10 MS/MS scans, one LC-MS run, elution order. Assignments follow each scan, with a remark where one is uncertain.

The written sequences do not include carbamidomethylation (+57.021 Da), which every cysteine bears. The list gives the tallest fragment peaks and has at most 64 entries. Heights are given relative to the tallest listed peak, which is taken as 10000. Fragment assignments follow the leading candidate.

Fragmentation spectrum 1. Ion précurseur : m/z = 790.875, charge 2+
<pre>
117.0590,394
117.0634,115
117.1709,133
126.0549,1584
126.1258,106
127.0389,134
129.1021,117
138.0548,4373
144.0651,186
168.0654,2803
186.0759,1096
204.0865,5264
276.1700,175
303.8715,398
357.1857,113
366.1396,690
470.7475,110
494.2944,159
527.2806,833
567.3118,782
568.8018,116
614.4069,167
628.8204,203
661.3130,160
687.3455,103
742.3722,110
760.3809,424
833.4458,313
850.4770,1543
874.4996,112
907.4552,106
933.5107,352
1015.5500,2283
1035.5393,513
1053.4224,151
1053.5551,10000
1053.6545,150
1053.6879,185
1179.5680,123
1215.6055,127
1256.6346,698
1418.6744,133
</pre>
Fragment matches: no ion series assigned
Best match: unidentified

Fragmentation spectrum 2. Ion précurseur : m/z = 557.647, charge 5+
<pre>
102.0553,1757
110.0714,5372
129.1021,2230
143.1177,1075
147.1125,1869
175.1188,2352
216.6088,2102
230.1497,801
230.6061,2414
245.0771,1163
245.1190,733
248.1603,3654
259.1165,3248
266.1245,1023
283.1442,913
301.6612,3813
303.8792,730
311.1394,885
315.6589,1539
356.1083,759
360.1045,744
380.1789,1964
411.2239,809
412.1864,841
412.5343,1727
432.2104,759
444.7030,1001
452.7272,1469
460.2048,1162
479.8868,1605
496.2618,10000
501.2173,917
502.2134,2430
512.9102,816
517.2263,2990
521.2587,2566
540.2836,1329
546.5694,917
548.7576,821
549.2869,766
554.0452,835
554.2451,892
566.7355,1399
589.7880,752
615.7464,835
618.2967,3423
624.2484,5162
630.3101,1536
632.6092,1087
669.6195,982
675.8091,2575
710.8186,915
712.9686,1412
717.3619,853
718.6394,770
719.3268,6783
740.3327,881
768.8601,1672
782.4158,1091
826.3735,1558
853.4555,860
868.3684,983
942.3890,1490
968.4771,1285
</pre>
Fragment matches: no ion series assigned
Best match: none found

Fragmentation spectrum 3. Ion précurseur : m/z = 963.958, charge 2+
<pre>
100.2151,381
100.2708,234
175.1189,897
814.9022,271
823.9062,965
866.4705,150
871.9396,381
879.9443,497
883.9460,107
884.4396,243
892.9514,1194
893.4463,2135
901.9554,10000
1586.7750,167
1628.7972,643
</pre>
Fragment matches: no ion series assigned
Best match: no confident match

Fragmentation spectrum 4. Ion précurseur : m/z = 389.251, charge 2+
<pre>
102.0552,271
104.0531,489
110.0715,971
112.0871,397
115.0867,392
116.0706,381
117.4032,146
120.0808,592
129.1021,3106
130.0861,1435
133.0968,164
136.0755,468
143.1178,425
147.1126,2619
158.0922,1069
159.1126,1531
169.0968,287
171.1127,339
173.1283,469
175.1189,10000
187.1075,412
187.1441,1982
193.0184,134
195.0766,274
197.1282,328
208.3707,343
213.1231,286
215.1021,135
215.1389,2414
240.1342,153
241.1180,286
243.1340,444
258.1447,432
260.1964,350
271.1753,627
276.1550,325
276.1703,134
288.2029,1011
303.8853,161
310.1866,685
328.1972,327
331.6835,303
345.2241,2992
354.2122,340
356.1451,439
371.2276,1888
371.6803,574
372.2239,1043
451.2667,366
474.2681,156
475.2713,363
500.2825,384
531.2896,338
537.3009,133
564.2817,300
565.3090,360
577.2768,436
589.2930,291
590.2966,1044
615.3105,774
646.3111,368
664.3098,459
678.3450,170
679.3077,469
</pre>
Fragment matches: no ion series assigned
Best match: none found

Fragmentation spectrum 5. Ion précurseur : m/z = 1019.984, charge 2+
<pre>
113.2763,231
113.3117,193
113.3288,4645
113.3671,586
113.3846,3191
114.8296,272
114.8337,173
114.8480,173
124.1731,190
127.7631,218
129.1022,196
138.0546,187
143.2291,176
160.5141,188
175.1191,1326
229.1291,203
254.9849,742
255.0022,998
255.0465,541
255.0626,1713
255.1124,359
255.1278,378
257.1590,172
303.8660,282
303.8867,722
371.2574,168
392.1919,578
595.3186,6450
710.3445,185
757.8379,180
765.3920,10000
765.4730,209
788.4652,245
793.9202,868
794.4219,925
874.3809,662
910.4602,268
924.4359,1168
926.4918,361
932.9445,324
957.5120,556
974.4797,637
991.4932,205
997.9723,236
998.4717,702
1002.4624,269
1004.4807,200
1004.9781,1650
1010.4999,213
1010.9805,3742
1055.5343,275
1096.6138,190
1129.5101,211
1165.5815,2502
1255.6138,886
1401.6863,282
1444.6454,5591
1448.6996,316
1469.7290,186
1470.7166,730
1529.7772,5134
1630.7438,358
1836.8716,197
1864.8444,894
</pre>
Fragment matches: y1 (175.1191) | y5 (595.3186) | y6 (710.3445) | y8 (910.4602) | y11 (1165.5815) | b9 (874.3809) | b12 (1129.5101) | b15 (1444.6454) | b17 (1630.7438) | b19 (1864.8444) | y2-NH3 (229.1291) | y3-NH3 (392.1919) | y14-NH3 (1448.6996) | y18-NH3^2 (924.4359) | precursor-H2O^2 (1010.9805)
Best match: SSPACASGRPSATVDSVYAR
Certainty: 90%
PTMs: only the fixed ones | Matched intensity: 37% | Bond coverage: 6 of 19 | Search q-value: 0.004 | Stretches of unproven order: S1-R9, P10-A12, T13-V14, S16-V17, Y18-A19

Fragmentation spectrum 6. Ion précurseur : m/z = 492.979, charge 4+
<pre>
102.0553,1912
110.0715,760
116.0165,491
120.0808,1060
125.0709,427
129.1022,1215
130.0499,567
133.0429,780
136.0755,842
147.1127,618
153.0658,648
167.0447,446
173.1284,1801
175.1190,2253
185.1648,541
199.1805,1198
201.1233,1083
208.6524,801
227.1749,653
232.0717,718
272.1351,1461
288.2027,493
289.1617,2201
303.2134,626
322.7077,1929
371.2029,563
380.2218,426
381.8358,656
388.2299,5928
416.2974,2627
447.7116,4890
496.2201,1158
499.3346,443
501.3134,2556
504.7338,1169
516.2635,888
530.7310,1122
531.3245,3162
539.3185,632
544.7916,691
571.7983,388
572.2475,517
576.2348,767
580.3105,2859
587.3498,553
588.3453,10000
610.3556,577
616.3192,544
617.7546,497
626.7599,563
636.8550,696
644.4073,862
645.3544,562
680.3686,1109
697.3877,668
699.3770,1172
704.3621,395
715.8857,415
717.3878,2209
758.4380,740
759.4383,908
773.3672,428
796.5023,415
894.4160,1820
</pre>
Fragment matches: no ion series assigned
Best match: no peptide assigned

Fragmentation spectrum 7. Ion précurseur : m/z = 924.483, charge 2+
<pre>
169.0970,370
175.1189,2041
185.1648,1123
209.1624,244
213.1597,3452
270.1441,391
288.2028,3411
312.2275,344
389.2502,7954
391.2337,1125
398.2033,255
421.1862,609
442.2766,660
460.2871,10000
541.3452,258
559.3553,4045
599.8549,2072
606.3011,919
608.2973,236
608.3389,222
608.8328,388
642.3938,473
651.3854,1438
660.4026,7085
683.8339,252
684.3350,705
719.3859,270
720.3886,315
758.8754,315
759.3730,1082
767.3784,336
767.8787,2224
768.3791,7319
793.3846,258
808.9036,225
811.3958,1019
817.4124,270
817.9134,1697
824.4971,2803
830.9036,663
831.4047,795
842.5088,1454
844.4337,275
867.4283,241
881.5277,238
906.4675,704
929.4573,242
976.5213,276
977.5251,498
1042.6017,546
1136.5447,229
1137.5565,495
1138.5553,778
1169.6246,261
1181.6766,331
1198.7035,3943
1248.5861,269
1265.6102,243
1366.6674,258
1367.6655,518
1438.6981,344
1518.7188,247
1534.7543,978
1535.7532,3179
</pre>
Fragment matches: no ion series assigned
Best match: no confident match

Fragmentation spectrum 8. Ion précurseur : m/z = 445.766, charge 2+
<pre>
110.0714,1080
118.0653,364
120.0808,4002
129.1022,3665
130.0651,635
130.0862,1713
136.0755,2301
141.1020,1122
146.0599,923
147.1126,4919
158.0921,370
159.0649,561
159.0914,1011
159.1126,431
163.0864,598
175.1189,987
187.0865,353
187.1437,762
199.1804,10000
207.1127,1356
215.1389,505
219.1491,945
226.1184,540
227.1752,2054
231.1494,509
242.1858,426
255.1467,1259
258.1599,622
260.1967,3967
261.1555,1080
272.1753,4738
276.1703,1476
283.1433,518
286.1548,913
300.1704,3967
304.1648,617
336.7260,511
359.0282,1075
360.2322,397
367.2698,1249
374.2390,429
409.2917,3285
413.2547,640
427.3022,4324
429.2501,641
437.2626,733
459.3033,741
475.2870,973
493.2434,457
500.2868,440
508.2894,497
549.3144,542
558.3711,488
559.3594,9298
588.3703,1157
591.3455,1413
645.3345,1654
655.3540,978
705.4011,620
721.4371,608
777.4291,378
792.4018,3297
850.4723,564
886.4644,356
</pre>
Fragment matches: no ion series assigned
Best match: unknown

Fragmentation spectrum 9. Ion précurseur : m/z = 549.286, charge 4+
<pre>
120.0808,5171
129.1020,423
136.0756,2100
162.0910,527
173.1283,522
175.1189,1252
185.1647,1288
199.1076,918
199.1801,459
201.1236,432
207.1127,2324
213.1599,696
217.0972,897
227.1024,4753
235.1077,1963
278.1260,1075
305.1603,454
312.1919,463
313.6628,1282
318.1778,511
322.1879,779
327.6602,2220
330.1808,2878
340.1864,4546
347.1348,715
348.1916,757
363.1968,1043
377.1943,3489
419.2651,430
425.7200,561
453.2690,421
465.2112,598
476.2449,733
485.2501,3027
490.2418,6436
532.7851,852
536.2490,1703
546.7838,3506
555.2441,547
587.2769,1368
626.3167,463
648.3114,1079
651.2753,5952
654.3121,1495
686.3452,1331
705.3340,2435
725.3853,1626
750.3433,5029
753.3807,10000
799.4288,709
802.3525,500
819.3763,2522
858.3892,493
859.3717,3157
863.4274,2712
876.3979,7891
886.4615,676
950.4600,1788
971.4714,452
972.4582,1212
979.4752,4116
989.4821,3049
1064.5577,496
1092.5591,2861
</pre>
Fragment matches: y1 (175.1189) | y2 (322.1879) | y3 (485.2501) | y4 (648.3114) | y5 (705.3340) | y6 (819.3763) | y7 (876.3979) | y8 (989.4821) | b4 (555.2441) | b4^2 (278.1260) | b5 (654.3121) | b5^2 (327.6602) | b6 (753.3807) | b6^2 (377.1943) | b7^2 (425.7200) | b8 (979.4752) | b8^2 (490.2418) | b9 (1092.5591) | b9^2 (546.7838) | y2-NH3 (305.1603) | y6-NH3 (802.3525) | y7-NH3 (859.3717) | y8-NH3 (972.4582) | a5 (626.3167) | a6 (725.3853) | a9 (1064.5577) | internal PE-CO (199.1076) | internal PE (227.1024) | internal PEL (340.1864) | internal PELI (453.2690) | immonium F (120.0808) | immonium Y (136.0756)
Best match: RTHCVVPELIIGNGYYFR
Certainty: 99%
PTMs: only the fixed ones | Matched intensity: 67% | Bond coverage: 14 of 17 | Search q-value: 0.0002 | Stretches of unproven order: R1-C4

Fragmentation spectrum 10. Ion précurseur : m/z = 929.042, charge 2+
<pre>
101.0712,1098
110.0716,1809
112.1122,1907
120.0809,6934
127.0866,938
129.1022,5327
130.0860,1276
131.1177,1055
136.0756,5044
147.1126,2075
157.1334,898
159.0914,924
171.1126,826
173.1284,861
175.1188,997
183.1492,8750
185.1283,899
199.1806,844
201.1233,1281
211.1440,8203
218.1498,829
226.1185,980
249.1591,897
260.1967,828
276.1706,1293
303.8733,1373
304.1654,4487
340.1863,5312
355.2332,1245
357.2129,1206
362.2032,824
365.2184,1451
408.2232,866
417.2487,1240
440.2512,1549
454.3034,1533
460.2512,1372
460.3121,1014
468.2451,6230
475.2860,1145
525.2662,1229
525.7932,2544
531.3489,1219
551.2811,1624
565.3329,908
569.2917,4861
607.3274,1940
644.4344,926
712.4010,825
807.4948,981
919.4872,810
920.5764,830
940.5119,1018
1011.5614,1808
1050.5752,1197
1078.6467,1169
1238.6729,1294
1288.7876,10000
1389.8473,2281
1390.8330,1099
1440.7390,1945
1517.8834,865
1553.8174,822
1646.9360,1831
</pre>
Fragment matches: no ion series assigned
Best match: none found

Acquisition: The origin of the sample is Homo sapiens. Experimental condition: material: right atrium biopsy; clinical group: mitral valve regurgitation; fraction: 6. Cleaved with trypsin. How were the spectra acquired? On Q Exactive, using HCD.